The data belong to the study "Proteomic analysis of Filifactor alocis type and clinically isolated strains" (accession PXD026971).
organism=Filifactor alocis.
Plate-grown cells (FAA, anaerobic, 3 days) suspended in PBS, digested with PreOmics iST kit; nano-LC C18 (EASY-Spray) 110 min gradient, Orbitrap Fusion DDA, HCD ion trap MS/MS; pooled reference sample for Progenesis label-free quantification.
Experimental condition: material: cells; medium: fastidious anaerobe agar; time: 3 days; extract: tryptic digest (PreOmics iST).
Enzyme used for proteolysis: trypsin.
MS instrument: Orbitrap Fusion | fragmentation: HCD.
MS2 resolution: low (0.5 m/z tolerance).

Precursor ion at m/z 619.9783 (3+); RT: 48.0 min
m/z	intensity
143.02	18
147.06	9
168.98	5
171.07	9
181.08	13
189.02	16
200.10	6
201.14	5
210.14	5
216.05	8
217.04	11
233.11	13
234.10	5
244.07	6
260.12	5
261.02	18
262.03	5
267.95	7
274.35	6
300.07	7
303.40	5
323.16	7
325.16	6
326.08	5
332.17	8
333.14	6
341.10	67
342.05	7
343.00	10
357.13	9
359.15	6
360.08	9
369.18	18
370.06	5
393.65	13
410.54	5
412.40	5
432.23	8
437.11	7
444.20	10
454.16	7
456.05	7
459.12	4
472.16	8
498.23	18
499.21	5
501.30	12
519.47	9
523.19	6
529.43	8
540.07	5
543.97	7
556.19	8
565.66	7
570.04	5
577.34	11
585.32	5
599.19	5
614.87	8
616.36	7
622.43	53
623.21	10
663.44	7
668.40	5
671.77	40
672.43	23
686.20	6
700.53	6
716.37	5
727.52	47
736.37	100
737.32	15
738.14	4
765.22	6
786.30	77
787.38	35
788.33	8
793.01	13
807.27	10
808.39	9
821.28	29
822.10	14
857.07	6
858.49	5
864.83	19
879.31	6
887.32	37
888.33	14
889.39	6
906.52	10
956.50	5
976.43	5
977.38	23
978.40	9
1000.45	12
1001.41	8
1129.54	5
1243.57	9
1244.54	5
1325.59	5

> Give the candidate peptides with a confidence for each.
ESGIEVNELTPEQREK (prob. 99%)

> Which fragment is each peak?
- 147.06: y1
- 432.23: y3
- 786.30: y6
- 393.65: y6++
- 887.32: y7
- 444.20: y7++
- 1000.45: y8
- 1129.54: y9
- 1243.57: y10
- 622.43: y10++
- 671.77: y11++
- 736.37: y12++
- 793.01: y13++
- 821.28: y14++
- 864.83: y15++
- 217.04: b2
- 858.49: b8
- 585.32: b11++
- 727.52: y12-H2O++
- 369.18: b4-H2O
- 498.23: b5-H2O
- 189.02: a2
- 370.06: b4-H2O isotope
- 499.21: b5-H2O isotope
- 787.38: y6 isotope
- 888.33: y7 isotope
- 1001.41: y8 isotope
- 1244.54: y10 isotope

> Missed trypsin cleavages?
The chain stayed uncut after R14, which makes 1.